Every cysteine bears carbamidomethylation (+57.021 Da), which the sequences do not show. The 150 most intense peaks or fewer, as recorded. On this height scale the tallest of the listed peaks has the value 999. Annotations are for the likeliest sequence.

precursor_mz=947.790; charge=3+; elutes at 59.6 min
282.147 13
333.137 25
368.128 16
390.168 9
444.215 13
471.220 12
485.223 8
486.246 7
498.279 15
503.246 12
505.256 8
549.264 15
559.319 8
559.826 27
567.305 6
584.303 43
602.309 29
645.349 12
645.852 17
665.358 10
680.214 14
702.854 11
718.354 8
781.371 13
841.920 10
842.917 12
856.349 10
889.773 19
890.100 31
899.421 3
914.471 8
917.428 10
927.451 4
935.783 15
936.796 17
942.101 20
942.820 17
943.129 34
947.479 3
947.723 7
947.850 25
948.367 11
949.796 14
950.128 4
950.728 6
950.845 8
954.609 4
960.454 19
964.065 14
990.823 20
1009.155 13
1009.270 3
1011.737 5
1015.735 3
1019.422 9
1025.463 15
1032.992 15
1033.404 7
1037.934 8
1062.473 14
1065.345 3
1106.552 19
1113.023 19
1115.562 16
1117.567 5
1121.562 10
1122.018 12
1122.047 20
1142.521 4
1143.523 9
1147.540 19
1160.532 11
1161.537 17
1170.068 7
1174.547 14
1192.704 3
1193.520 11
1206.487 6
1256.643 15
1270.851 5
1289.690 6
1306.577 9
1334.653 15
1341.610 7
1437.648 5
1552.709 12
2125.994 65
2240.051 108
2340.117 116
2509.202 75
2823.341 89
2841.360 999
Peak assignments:
2240.051  y19
2509.202  y22
2125.994  y18
584.303  b7-H2O
602.309  b7
333.137  b4
942.101  precursor-NH3+++
645.852  y11++ isotope
1161.537  y20-NH3++
645.349  y11++
503.246  b6
702.854  y12++
1160.532  b12
665.358  y5
1306.577  b13-NH3
1143.523  b12-NH3
485.223  b6-H2O
559.319  y9++
1170.068  y20++
1289.690  y11
1437.648  b14
1142.521  b12-H2O
Leading candidate: SSGTGIVNTDIDYNN(deam)GDPNIKNIYQK (80%)

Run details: The biological source of the sample is Flavobacterium johnsoniae. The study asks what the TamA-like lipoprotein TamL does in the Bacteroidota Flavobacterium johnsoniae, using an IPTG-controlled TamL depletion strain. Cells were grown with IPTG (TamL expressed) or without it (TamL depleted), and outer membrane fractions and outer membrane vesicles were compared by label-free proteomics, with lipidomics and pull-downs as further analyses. Sample conditions: medium: CYE medium. The proteins had been digested by trypsin. MS used: timsTOF Pro.